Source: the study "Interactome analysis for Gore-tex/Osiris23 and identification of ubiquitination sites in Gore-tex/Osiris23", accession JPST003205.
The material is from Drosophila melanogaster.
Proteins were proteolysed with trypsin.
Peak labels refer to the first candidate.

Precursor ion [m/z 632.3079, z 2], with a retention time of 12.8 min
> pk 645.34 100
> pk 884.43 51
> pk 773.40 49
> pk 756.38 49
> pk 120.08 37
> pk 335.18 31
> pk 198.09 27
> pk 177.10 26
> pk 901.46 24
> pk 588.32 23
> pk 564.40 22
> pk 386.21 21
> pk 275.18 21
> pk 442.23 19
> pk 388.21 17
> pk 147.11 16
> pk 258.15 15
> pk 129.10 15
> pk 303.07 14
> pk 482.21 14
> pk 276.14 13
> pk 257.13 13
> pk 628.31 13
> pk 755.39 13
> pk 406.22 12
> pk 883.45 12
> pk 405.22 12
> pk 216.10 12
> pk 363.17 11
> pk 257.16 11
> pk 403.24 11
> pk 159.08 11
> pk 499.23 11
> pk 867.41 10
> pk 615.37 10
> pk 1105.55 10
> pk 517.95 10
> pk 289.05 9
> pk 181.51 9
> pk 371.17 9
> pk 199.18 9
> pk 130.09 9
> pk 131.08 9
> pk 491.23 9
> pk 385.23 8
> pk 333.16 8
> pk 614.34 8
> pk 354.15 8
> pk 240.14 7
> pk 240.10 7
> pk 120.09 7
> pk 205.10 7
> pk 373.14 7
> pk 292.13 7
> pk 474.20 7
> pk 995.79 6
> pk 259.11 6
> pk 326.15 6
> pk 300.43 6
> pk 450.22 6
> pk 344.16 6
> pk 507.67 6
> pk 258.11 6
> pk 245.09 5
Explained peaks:
- y6, 645.34
- y8-17, 884.43
- y7, 773.40
- y7-17, 756.38
- imm. F, 120.08
- a4, 335.18
- b3-18, 198.09
- internal GF-28, 177.10
- y8, 901.46
- y5, 588.32
- y3-17, 386.21
- y2, 275.18
- y1, 147.11
- y2-17, 258.15
- y1-18, 129.10
- internal FQ, 276.14
- internal QQ, 257.13
- y6-17, 628.31
- b3, 216.10
- b4, 363.17
- y2-18, 257.16
- y3, 403.24
- b2, 159.08
- y10, 1105.55
- internal QQGG, 371.17
- y1-17, 130.09
- a2, 131.08
- b5, 491.23
- y3-18, 385.23
- internal GFQ, 333.16
- internal GF, 205.10
- internal SGF, 292.13
- b5-17, 474.20
Candidate sequences:
* ASGFQQGGQQQK (99%)
PTMs: none; Monoisotopic mass: 1262.6004 Da; Explained intensity: 69%; Cleavages seen: 9 of 11; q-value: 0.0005